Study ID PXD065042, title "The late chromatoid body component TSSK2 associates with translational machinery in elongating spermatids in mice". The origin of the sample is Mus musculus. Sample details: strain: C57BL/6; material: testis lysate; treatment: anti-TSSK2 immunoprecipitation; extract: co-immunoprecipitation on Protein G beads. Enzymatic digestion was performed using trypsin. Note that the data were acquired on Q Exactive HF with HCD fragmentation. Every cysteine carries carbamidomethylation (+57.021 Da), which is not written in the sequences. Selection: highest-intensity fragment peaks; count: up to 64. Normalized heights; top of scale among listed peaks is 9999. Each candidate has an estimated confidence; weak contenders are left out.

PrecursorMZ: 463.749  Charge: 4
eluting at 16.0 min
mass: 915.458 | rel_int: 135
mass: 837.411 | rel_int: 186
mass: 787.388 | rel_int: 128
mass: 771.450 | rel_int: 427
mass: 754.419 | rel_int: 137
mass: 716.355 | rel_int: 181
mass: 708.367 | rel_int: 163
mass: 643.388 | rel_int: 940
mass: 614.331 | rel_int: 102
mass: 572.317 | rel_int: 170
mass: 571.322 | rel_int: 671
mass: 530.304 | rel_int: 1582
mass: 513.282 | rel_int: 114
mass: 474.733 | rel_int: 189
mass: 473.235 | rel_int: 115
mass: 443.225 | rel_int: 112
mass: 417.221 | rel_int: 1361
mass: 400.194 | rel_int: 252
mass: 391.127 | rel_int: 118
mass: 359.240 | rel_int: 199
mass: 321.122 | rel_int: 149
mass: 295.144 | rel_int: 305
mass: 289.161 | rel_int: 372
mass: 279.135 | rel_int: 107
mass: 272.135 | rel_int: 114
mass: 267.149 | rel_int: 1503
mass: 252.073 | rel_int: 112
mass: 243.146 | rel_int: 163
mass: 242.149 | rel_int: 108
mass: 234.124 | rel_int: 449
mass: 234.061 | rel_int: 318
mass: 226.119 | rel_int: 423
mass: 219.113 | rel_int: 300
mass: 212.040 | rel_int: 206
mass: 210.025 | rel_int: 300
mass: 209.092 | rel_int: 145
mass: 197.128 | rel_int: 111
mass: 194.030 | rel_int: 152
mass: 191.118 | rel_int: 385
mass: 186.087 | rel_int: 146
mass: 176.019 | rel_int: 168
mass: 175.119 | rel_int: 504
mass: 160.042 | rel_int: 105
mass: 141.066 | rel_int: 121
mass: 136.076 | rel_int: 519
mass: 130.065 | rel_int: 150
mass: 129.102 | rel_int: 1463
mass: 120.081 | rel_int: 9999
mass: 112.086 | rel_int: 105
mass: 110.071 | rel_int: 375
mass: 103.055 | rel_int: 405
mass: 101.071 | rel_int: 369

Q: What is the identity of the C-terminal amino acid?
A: Arginine (R)

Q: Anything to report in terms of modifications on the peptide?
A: No, none.

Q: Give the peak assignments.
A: 101.07 -> imm Q | 112.09 -> imm R-17 | 120.08 -> imm F | 175.12 -> y1 | 186.09 -> int(AN) | 191.12 -> int(FA-28) | 219.11 -> int(FA) | 242.15 -> int(QI) | 243.15 -> int(NK) | 267.15 -> a2 | 272.14 -> y2-17 | 289.16 -> y2 | 295.14 -> b2 | 400.19 -> y3-17 | 417.22 -> y3 | 443.23 -> int(ANKE) | 473.24 -> int(NKET) | 513.28 -> y4-17 | 530.30 -> y4 | 643.39 -> y5 | 754.42 -> y6-17 | 771.45 -> y6

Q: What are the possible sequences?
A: FFANKETDKQILQNR (99%)

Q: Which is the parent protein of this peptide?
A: Unconventional myosin-VI (Myo6, Q64331), residues 281 to 295.

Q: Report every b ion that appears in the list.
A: b2.

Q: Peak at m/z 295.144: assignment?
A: m/z 295.144, ion b2, the first 2 residues (FF), charge 1+.

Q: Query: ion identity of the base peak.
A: That's imm F at m/z 120.081, in other words the immonium ion of phenylalanine.